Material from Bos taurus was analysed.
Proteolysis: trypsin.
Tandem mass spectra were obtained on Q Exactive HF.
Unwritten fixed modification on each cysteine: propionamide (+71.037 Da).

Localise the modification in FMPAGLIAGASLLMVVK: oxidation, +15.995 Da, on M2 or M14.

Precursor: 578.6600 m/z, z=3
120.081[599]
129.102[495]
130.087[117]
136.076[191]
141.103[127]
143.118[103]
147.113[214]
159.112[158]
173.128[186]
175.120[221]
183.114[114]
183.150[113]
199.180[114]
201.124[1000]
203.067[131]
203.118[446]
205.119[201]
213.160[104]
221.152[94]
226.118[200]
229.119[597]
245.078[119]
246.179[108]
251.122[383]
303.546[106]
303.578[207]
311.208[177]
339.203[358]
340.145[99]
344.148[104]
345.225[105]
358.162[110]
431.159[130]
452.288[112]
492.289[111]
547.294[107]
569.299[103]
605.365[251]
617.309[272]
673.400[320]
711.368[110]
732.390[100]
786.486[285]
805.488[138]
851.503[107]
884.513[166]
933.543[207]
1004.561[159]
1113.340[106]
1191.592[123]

Localized to M14: FMPAGLIAGASLLM[Oxidation]VVK. Evidence: y5 at 605.365, b6 at 617.309 and y9 at 933.543. Fits M14. Does not fit M2.

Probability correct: 0.99
Peak annotations:
y1 +K: 147.11
y2 +V: 246.18
y3(2+) +V: 173.13
y4 +M[Oxidation]: 492.29
y5 +L: 605.37
y7 +SL: 805.49
y9 +GA: 933.54
y10 +A: 1004.56
b6: 617.31
y1-H2O: 129.10
y1-NH3: 130.09
b3-H2O: 358.16
a2: 251.12
int. PAG: 226.12
int. PAGL: 339.20
int. PAGLI: 452.29
F immonium: 120.08